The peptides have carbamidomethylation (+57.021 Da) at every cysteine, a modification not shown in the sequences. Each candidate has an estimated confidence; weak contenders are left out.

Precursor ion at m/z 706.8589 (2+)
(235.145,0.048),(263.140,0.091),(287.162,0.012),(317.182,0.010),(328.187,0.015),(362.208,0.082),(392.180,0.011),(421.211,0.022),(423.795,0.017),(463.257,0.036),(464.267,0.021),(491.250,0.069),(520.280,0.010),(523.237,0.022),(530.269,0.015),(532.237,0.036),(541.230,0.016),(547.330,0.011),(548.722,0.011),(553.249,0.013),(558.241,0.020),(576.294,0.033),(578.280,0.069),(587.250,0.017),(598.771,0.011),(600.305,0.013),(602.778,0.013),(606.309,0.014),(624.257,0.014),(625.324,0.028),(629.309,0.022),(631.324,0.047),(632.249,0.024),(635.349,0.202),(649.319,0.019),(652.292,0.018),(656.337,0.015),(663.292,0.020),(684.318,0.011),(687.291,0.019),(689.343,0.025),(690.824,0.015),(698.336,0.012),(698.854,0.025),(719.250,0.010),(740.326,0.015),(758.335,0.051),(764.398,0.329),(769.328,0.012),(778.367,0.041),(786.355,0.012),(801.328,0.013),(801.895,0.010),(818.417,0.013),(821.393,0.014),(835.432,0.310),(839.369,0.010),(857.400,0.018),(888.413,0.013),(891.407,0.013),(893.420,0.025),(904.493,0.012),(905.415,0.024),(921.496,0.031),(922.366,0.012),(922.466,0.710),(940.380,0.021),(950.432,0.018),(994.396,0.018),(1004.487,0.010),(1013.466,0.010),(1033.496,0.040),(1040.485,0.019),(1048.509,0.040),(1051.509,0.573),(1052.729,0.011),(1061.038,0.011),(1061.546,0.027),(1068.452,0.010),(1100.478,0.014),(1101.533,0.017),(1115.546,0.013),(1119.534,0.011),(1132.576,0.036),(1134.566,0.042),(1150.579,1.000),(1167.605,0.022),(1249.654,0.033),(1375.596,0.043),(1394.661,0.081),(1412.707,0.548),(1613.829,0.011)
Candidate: YVVESAEGNVAFK
How sure: 0.99
Also possible: nothing close
Modified residues: none
Molecular formula: C64H97N15O21
Intensity explained: 77%
Neutral mass: 1411.703 Da
Specificity: one end was not made by the enzyme
Annotation: a2+ (235.145) | b2+ (263.140) | internal-VVE (328.187) | b3+ (362.208) | a4+ (463.257) | b4+ (491.250) | b5+ (578.280) | y12++ (625.324) | y6+ (635.349) | b6+ (649.319) | p-NH3++ (698.336) | y7+ (764.398) | b7+ (778.367) | y8-NH3+ (818.417) | y8+ (835.432) | y9+ (922.466) | y10-H2O+ (1033.496) | b10+ (1048.509) | y10+ (1051.509) | b11-H2O+ (1101.533) | b11+ (1119.534) | y11-H2O+ (1132.576) | y11+ (1150.579) | y12+ (1249.654) | p+ (1412.707)

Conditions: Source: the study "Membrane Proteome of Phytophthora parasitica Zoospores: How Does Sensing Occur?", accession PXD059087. This sample is of Phytophthora nicotianae origin. The sample: material: zoospore flagella membrane fraction; time: zoospore stage; medium: V8 liquid medium, then 2% water agar for 7 days, zoospores released in water; extract: membrane-enriched (Mem-PER), SDS-PAGE gel band in-gel tryptic digest. Digestion protease: trypsin. Tandem mass spectra were obtained on timsTOF Pro.